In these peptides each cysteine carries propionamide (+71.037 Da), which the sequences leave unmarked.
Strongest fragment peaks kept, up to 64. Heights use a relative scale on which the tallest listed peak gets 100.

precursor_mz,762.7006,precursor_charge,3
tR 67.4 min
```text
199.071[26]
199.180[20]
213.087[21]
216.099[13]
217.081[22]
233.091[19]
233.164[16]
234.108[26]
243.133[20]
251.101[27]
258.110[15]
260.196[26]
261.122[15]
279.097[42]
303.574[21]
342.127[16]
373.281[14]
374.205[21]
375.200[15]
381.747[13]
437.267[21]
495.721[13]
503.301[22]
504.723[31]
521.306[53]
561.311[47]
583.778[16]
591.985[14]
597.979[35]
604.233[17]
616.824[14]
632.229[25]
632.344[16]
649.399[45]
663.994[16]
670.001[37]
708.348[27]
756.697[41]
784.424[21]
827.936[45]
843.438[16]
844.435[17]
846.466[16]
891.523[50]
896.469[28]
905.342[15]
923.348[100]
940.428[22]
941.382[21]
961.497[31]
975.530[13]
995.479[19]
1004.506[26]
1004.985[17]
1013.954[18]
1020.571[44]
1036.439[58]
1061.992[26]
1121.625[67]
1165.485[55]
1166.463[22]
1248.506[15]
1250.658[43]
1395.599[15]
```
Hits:
1. YDTDHSGFIETEELKNFLK - 0.99
PTMs: none
Error: -2.3 ppm
Explained intensity: 67%
Backbone bonds with an ion: 15 of 18
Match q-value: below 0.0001
From protein: Calbindin (CALB1, P04467)
Observed mass: 2285.080 Da
Order not shown by the fragments: T3-D4, G7-F8, L18-K19
Labelled peaks: 199.07: internal DT-H2O, 217.08: internal DT, 243.13: internal IE, 251.10: a2, 260.20: y2, 279.10: b2, 375.20: internal NFL, 381.75: y6²⁺, 437.27: y7-H2O²⁺, 521.31: y4, 561.31: y9²⁺, 604.23: a5, 616.82: y10-H2O²⁺, 632.23: b5, 649.40: y5, 670.00: y17³⁺, 708.35: y18³⁺, 756.70: precursor-H2O³⁺, 784.42: y13²⁺, 827.94: y14²⁺, 891.52: y7, 896.47: y15²⁺, 905.34: b8-H2O, 923.35: b8, 940.43: b16²⁺, 1004.51: y17²⁺, 1013.95: b17²⁺, 1020.57: y8, 1036.44: b9, 1061.99: b18-NH3²⁺, 1121.63: y9, 1165.49: b10, 1248.51: b11-H2O, 1250.66: y10

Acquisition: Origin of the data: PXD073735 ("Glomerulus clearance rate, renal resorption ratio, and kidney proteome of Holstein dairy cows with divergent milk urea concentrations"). Source organism: Bos taurus. Sample details: strain: German Holstein; material: kidney cortex and medulla; medium: total mixed ration, 15% crude protein. The digesting enzyme was trypsin. Measurements were performed with Q Exactive HF as the instrument.